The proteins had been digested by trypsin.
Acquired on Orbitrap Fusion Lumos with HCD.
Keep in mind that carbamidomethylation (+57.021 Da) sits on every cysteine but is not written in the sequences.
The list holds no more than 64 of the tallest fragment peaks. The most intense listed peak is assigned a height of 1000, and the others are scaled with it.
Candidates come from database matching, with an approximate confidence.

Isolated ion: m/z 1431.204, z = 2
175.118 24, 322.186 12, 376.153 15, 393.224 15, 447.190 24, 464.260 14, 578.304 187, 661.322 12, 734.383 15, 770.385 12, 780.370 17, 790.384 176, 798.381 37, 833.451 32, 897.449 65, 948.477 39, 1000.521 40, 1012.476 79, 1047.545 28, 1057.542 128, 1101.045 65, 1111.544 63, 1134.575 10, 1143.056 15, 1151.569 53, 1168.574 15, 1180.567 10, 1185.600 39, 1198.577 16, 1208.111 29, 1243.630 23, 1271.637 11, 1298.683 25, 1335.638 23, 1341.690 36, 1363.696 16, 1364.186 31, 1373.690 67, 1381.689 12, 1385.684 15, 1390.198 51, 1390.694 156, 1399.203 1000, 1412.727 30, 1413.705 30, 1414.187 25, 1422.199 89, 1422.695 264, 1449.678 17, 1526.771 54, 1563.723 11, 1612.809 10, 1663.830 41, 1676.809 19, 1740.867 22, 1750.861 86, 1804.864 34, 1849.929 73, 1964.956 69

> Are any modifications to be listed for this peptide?
Yes, it carries oxidation on M2.

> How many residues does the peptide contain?
Its length is 26 residues.

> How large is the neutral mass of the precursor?
Using (m/z − 1.00728) × 2, the mass is 2860.393 Da.

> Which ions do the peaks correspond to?
y1 +R 175.118
y2 +F 322.186
y3 +A 393.224
y4 +A 464.260
y5 +N 578.304
y7 +PD 790.384
y9 +PI 1000.521
y10 +G 1057.542
y11 +Q 1185.600
y12 +L 1298.683
y13 +N 1412.727
y14 +N 1526.771
y15 +H 1663.830
y16 +S 1750.861
y17 +V 1849.929
y18 +D 1964.956
y20^2+ +HV 1101.045
y21^2+ +T 1151.569
y22^2+ +L 1208.111
y23^2+ +A 1243.630
y25^2+ +M[+15.9949]L 1373.690
b3 +DM[+15.9949]L 376.153
b4 +A 447.190
b6 +LT 661.322
b7 +H 798.381
b8 +V 897.449
b9 +D 1012.476
b10 +V 1111.544
b11 +S 1198.577
b12 +H 1335.638
b13 +N 1449.678
b14 +N 1563.723
b15 +L 1676.809
b16 +Q 1804.864
y11-NH3 1168.574
y21-NH3^2+ 1143.056
y25-CH4SO^2+ 1341.690
b7-CH4SO 734.383
b7-H2O 780.370
b8-CH4SO 833.451
b9-CH4SO 948.477
b10-CH4SO 1047.545
b11-CH4SO 1134.575
b11-H2O 1180.567
b12-CH4SO 1271.637
b13-CH4SO 1385.684
b15-CH4SO 1612.809
b16-CH4SO 1740.867
a7 770.385
p-CH4SO^2+ 1399.203
p-H2O^2+ 1422.199
p-NH3^2+ 1422.695

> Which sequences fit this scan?
DM[+15.9949]LALTHVDVSHNNLQGPIPDNAAFR (0.99)

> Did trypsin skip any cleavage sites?
None present.